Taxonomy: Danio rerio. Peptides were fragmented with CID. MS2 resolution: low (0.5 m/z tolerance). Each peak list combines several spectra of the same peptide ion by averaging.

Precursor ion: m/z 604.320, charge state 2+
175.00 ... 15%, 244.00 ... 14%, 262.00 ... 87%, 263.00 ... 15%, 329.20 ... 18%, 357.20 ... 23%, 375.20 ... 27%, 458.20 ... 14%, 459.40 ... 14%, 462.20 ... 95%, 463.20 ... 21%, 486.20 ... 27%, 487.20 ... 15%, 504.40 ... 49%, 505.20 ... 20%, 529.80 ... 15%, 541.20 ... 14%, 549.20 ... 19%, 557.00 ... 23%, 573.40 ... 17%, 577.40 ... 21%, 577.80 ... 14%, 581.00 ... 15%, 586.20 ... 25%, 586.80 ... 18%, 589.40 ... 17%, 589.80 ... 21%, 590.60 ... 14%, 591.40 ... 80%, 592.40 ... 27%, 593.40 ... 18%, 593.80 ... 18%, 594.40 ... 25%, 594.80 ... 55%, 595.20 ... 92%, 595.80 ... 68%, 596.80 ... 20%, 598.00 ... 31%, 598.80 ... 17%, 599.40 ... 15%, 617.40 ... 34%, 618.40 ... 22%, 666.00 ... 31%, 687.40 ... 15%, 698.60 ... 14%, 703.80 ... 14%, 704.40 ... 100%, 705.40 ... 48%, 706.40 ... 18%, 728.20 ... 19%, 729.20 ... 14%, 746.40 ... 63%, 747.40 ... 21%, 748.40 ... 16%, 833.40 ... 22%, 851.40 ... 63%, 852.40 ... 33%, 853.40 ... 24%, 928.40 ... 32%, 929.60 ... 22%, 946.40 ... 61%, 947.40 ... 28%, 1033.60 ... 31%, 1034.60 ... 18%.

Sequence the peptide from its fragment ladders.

The 2+ precursor at m/z 604.320 corresponds to a neutral mass of 1206.625 Da.

y ladder (C-terminus first), start = water + proton (19.018):
y1 175.00: +155.98 = R
y2 262.00: +87.00 = S
y3 375.20: +113.20 = L/I
y4 462.20: +87.00 = S
y5 591.40: +129.20 = E
y6 704.40: +113.00 = L/I
y7 851.40: +147.00 = F
Whole peptide (MH+) minus the last y ion: 356.23 = a stretch that the mass alone does not identify

Reading the b ions from the N-terminus, with a proton (1.007) as the start:
b? 244.00: +242.99 = a gap that fits D + K/Q, or E + N, or G + W, or R + S (order open)
b? 357.20: +113.20 = L/I
b? 504.40: +147.20 = F
b? 617.40: +113.00 = L/I
b? 746.40: +129.00 = E
b? 833.40: +87.00 = S
b? 946.40: +113.00 = L/I
b? 1033.60: +87.20 = S
The gap from the last b ion to the whole peptide (MH+, less water) is 156.02, which corresponds to R

The steps fix <242.99>LFLESLSR, where a mass stands for residues that they leave open. Read L as L or I.

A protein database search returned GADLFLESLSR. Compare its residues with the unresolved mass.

242.99 Da is GAD, whose residues add up to 243.086.
Whole peptide: calculated 1206.624 Da, measured 1206.625.

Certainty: 99%
Assignments:
- 175.00: y1
- 244.00: b3
- 262.00: y2
- 329.20: a4
- 357.20: b4
- 375.20: y3
- 462.20: y4
- 463.20: y4 M+1
- 486.20: b5-H2O
- 504.40: b5
- 505.20: b5 M+1
- 591.40: y5
- 592.40: y5 M+1
- 595.20: precursor-H2O²⁺
- 599.40: b6-H2O
- 617.40: b6
- 687.40: y6-NH3
- 704.40: y6
- 705.40: y6 M+1
- 746.40: b7
- 747.40: b7 M+1
- 833.40: b8
- 851.40: y7
- 852.40: y7 M+1
- 928.40: b9-H2O
- 929.60: b9-H2O M+1
- 946.40: b9
- 947.40: b9 M+1
- 1033.60: b10
- 1034.60: b10 M+1